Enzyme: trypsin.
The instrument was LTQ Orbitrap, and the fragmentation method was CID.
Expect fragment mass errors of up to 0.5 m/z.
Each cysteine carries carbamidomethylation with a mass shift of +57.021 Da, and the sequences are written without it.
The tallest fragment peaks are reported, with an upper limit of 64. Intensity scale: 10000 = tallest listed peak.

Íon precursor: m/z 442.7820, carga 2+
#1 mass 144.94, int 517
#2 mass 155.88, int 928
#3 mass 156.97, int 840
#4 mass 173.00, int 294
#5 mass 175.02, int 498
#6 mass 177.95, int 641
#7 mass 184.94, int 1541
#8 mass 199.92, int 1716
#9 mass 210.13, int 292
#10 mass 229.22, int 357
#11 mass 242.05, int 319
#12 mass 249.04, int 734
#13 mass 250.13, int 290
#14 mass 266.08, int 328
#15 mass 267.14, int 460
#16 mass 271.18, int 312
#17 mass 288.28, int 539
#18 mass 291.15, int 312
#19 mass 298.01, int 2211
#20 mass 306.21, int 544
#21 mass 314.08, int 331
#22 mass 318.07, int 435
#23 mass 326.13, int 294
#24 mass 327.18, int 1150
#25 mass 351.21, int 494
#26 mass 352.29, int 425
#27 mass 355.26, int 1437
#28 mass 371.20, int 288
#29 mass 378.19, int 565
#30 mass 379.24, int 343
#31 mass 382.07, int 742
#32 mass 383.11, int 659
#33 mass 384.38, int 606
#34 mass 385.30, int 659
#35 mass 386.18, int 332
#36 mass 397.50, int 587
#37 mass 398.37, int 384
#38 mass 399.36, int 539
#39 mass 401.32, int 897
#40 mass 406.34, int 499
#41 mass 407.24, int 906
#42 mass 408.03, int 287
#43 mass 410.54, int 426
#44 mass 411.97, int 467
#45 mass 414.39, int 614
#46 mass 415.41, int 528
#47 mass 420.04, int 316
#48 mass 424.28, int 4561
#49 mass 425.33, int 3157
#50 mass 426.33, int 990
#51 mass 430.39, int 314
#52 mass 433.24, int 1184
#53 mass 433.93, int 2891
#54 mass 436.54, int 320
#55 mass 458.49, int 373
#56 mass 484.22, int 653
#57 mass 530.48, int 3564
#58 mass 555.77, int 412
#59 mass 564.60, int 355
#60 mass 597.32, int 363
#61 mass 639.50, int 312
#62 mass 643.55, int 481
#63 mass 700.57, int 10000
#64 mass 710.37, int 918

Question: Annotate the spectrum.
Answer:
175.02  y1
288.28  y2
401.32  y3
530.48  y4
643.55  y5
242.05  b3
355.26  b4
484.22  b5
597.32  b6
710.37  b7
271.18  y2-NH3
327.18  a4
433.93  precursor-H2O^2

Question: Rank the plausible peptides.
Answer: GALLELIR, 99%

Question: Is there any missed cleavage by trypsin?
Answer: No missed cleavages.

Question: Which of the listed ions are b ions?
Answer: b3, b4, b5, b6 and b7.

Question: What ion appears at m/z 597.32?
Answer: What appears at m/z 597.32 is b6, namely the first 6 residues (GALLEL), charge 1+.

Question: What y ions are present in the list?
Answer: y1, y2, y3, y4 and y5.